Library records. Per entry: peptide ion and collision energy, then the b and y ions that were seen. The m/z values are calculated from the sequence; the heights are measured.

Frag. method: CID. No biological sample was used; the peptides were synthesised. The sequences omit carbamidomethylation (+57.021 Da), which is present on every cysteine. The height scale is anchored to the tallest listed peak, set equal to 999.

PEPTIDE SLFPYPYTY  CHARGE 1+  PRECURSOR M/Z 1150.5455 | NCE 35
543.245 420 y4
608.308 50 b5
706.308 30 y5
803.361 999 y6
868.424 130 b7
950.429 300 y7
969.472 190 b8

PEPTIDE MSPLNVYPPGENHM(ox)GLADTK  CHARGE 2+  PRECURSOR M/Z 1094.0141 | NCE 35
543.260 20 b5
594.769 10 y11++
604.330 20 y6
642.328 60 b6
643.296 10 y12++
691.822 60 y13++
751.365 20 y7
805.391 210 b7
879.909 30 y16++
888.424 20 y8
902.444 20 b8
970.438 130 b18++
984.978 240 y18++
1002.467 50 y9
1020.961 20 b19++
1028.494 20 y19++
1131.510 10 y10
1185.561 20 b11
1188.531 50 y11
1285.584 70 y12
1299.604 20 b12
1382.637 999 y13
1436.663 20 b13
1545.700 220 y14
1583.698 20 b14
1644.769 20 y15
1753.804 10 b16
1824.841 10 b17
1939.868 60 b18

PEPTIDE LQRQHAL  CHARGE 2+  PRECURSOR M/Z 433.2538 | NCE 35
132.102 10 y1
203.139 50 y2
242.150 20 b2
332.188 280 b5++
340.198 30 y3
367.706 999 b6++
376.712 340 y6++
398.251 20 b3
526.310 40 b4
624.358 70 y5
663.369 120 b5
734.406 10 b6
752.416 10 y6